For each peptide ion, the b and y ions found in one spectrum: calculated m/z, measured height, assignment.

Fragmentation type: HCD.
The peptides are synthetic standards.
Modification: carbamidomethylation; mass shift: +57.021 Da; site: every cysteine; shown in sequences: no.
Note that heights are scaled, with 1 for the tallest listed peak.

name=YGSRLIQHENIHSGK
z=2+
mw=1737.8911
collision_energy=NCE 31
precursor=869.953
  204.134[0.09] "y2"
  291.166[0.72] "y3"
  428.225[0.76] "y4"
  464.225[0.11] "b4"
  541.309[0.18] "y5"
  542.780[0.09] "b9 2+"
  599.802[0.88] "b10 2+"
  655.352[0.21] "y6"
  656.344[0.48] "b11 2+"
  690.393[0.26] "b6"
  724.873[1.00] "b12 2+"
  768.389[0.71] "b13 2+"
  784.395[0.20] "y7"
  796.900[0.43] "b14 2+"
  818.452[0.30] "b7"
  921.454[0.33] "y8"
  955.511[0.30] "b8"
  1049.512[0.12] "y9"
  1084.553[0.38] "b9"
  1162.596[0.12] "y10"
  1198.596[0.31] "b10"
  1311.680[0.81] "b11"
  1448.739[0.37] "b12"

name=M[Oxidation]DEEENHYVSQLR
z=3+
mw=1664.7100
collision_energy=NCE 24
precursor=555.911
  175.119[0.06] "y1"
  208.634[0.01] "y3 2+"
  252.150[0.06] "y4 2+"
  263.070[0.50] "b2"
  288.203[0.05] "y2"
  301.685[0.01] "y5 2+"
  383.216[0.04] "y6 2+"
  392.112[0.22] "b3"
  416.262[0.08] "y3"
  451.153[0.27] "b7 2+"
  451.746[0.18] "y7 2+"
  503.294[0.80] "y4"
  508.767[0.56] "y8 2+"
  521.155[0.07] "b4"
  532.685[0.23] "b8 2+"
  573.289[0.48] "y9 2+"
  582.219[0.06] "b9 2+"
  602.362[0.70] "y5"
  625.735[0.01] "b10 2+"
  637.810[0.85] "y10 2+"
  650.197[0.04] "b5"
  689.764[0.01] "b11 2+"
  702.331[1.00] "y11 2+"
  759.845[0.84] "y12 2+"
  764.240[0.04] "b6"
  765.425[0.37] "y6"
  901.299[0.04] "b7"
  902.484[0.02] "y7"
  1016.527[0.01] "y8"
  1064.363[0.01] "b8"

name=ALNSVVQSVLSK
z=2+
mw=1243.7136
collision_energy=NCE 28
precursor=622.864
  147.113[0.03] "y1"
  185.128[0.26] "b2"
  234.145[0.13] "y2"
  299.171[0.14] "b3"
  347.229[0.13] "y3"
  380.732[0.01] "y7 2+"
  386.203[0.12] "b4"
  430.266[0.01] "y8 2+"
  446.297[0.05] "y4"
  473.782[0.01] "y9 2+"
  485.272[0.07] "b5"
  530.803[0.06] "y10 2+"
  533.329[0.17] "y5"
  584.340[0.02] "b6"
  587.346[0.02] "y11 2+"
  661.388[0.28] "y6"
  712.399[0.01] "b7"
  760.456[1.00] "y7"
  799.431[0.01] "b8"
  859.525[0.26] "y8"
  898.499[0.01] "b9"
  946.557[0.28] "y9"
  1011.583[0.01] "b10"
  1060.600[0.37] "y10"
  1173.684[0.01] "y11"

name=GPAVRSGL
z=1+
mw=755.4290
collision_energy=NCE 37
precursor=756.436
  155.081[0.40] "b2"
  226.119[1.00] "b3"
  325.187[0.20] "b4"
  432.257[0.12] "y4"
  481.288[0.39] "b5"
  531.325[0.08] "y5"